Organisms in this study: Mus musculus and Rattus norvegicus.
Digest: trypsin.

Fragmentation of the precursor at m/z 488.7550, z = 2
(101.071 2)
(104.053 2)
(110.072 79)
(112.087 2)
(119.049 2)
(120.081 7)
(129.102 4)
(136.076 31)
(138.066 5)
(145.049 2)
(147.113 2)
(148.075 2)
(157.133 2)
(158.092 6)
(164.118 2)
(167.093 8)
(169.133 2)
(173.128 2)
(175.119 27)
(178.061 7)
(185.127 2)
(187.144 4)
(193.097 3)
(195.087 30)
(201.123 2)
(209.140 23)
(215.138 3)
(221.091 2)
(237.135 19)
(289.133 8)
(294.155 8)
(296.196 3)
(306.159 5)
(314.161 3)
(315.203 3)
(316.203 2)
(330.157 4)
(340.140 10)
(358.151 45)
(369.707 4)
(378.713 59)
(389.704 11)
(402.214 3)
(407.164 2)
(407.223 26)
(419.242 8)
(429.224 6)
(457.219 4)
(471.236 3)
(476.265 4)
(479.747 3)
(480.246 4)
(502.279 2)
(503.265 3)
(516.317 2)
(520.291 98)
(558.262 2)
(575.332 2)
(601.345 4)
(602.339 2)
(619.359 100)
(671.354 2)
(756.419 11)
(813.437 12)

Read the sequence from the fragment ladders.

Precursor at m/z 488.7550 and 2+, hence neutral mass 975.495 Da.

y ions read from the C-terminal end; the starting point is water plus a proton (19.018):
y1 175.119: +156.101 = R
y2 306.159: +131.040 = M
y3 419.242: +113.083 = L/I
y4 520.291: +101.049 = T
y5 619.359: +99.068 = V
y6 756.419: +137.060 = H
y7 813.437: +57.018 = G
From: last y ion; to: whole peptide (MH+); difference: 163.07 = Y

We read the b series from the N-terminus, starting from a proton (1.007):
b2 221.091: +220.084 = tentatively G + Y, order unknown
b3 358.151: +137.060 = H
b4 457.219: +99.068 = V
b5 558.262: +101.043 = T
b6 671.354: +113.092 = L/I
From the last b ion up to MH+ less water: 287.14 = tentatively M + R, or T + W, order unknown

YGHVTLMR is the matched peptide, and its calculated mass is 975.496 Da. The mass differences alone cannot distinguish L from I.

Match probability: 99%
Peak identities: imm(M) = 104.053, imm(H) = 110.072, imm(R-NH3) = 112.087, imm(Y) = 136.076, y1-NH3 = 158.092, GH-CO internal = 167.093, VT-CO internal = 173.128, y1 = 175.119, TL-CO internal = 187.144, a2 = 193.097, GH internal = 195.087, VT internal = 201.123, HV-CO internal = 209.140, TL internal = 215.138, b2 = 221.091, HV internal = 237.135, y2-NH3 = 289.133, GHV internal = 294.155, y2 = 306.159, a3 = 330.157, b3-H2O = 340.140, b3 = 358.151, y6-H2O++ = 369.707, y6++ = 378.713, y3-NH3 = 402.214, y7++ = 407.223, y3 = 419.242, a4 = 429.224, b4 = 457.219, p-H2O++ = 479.747, p-NH3++ = 480.246, y4-H2O = 502.279, y4-NH3 = 503.265, y4 = 520.291, b5 = 558.262, y5-H2O = 601.345, y5 = 619.359, b6 = 671.354, y6 = 756.419, y7 = 813.437